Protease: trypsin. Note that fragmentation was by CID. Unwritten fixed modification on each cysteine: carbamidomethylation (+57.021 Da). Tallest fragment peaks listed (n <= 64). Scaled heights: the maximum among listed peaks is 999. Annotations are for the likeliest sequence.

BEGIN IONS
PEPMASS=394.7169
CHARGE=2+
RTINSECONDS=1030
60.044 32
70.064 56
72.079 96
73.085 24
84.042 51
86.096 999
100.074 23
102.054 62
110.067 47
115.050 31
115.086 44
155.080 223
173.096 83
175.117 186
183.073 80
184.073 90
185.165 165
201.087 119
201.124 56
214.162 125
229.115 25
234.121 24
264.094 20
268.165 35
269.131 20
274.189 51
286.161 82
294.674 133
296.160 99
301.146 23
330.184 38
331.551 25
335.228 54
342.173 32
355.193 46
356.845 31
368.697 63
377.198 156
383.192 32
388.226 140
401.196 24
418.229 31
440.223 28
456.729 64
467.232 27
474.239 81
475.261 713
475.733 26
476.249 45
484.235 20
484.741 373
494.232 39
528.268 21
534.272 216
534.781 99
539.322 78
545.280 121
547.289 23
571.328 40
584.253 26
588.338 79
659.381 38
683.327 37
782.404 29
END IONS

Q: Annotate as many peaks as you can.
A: S immonium = 60.04; V immonium = 72.08; L/I immonium = 86.10; a1 = 102.05; y1 = 175.12; b2-18 = 183.07; b2 = 201.09; y2 = 274.19; y5-17^2+ = 286.16; y5^2+ = 294.67; b3-18 = 296.16; int SNV = 301.15; b4-18 = 383.19; y3 = 388.23; b4 = 401.20; y4 = 475.26; y5-17 = 571.33; y5 = 588.34; y6 = 659.38

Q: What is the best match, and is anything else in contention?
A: EALSNVR, probability 0.99

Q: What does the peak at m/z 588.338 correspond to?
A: The identity of the m/z 588.338 peak is y5: the last 5 residues (LSNVR), charge 1+.

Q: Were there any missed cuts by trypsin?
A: Missed sites: 0.

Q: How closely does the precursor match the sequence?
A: Using the theoretical m/z of 394.7167, one obtains an error of +0.5 ppm.

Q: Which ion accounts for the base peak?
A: m/z 86.096 is due to L/I immonium, that is, the immonium ion of leucine or isoleucine.